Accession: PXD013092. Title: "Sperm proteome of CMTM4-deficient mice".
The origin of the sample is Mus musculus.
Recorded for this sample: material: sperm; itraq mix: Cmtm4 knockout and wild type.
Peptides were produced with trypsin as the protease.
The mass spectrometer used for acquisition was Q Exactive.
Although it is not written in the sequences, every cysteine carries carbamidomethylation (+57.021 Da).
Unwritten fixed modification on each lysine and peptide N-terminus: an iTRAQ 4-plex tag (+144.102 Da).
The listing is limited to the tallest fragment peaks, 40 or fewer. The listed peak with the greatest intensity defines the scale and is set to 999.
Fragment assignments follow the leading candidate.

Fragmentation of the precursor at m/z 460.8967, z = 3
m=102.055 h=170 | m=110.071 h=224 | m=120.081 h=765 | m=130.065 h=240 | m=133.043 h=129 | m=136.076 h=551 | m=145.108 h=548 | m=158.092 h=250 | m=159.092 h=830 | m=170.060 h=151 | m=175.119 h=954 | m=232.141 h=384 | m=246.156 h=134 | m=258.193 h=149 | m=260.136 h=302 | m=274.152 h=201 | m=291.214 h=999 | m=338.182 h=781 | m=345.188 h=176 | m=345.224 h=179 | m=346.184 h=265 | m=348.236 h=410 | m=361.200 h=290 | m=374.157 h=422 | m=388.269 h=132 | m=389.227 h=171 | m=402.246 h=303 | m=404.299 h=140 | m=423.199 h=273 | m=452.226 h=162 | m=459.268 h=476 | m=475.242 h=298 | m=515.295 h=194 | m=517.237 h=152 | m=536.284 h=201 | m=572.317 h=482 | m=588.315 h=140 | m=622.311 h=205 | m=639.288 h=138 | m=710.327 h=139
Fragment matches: 175.12 y(1), 361.20 y(2), 475.24 y(3), 622.31 y(4), 232.14 b(1), 345.22 b(2), 402.25 b(3), 459.27 b(4), 588.32 b(5), 158.09 y(1)-NH3, 102.06 imm E, 120.08 imm F, 159.09 imm W, 145.11 whole tag
ID: SLGGEGNFNWR [0.99]
Modified residues: only the fixed ones
Formula: C58[13C]3H89N18[15N]O18
Theoretical neutral mass: 1379.6704 Da
Precursor error: -1.5 ppm
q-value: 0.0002
From protein: Dysferlin (Dysf, Q9ESD7)
Location: 1870-1880
Neutral mass: 1379.668 Da
Residues the ladder does not order: G6-N7